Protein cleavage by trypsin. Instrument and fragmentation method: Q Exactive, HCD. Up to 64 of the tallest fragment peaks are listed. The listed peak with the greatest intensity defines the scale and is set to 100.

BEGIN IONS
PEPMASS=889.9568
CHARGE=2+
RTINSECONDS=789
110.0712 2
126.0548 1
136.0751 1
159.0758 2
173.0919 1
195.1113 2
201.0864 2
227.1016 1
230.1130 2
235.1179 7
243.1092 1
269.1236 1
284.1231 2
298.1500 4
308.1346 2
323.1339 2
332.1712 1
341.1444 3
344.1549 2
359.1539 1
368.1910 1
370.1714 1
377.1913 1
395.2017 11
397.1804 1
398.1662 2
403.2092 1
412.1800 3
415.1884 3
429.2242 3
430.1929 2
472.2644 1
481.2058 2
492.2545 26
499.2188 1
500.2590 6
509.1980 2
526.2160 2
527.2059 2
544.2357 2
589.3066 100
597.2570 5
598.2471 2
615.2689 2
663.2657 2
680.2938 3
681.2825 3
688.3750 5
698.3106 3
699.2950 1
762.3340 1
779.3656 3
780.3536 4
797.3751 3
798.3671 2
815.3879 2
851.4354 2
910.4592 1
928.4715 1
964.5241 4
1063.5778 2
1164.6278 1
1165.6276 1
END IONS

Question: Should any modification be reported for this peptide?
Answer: No, none to report.

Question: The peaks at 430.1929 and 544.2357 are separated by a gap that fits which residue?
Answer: The spacing comes out at 114.0428. That corresponds to asparagine (N), residue mass 114.0429.

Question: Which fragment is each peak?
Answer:
  298.1500 y3 +HAA
  395.2017 y4 +P
  492.2545 y5 +P
  589.3066 y6 +P
  688.3750 y7 +V
  851.4354 y8 +Y
  964.5241 y9 +I
  1063.5778 y10 +V
  1164.6278 y11 +T
  201.0864 b2 +EA
  359.1539 b4 +TG
  430.1929 b5 +A
  544.2357 b6 +N
  615.2689 b7 +A
  815.3879 b9 +TV
  928.4715 b10 +I
  377.1913 y4-H2O
  284.1231 b3-H2O
  341.1444 b4-H2O
  412.1800 b5-H2O
  526.2160 b6-H2O
  527.2059 b6-NH3
  597.2570 b7-H2O
  598.2471 b7-NH3
  698.3106 b8-H2O
  699.2950 b8-NH3
  797.3751 b9-H2O
  798.3671 b9-NH3
  910.4592 b10-H2O
  173.0919 a2
  159.0758 int(TG)
  195.1113 int(PP)
  230.1130 int(ATG)
  235.1179 int(PH)
  243.1092 int(GAN)
  332.1712 int(PPH)
  344.1549 int(TGAN)
  403.2092 int(PPHA)
  429.2242 int(PPPH)
  500.2590 int(PPPHA)
  110.0712 immonium H
  136.0751 immonium Y
  1165.6276 y11+i

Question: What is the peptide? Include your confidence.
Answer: EATGANATVIYVPPPHAA
Match confidence: secure
Other possibilities: none

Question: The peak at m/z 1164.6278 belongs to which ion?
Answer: m/z 1164.6278 corresponds to y11, i.e. the last 11 residues (TVIYVPPPHAA), charge 1+.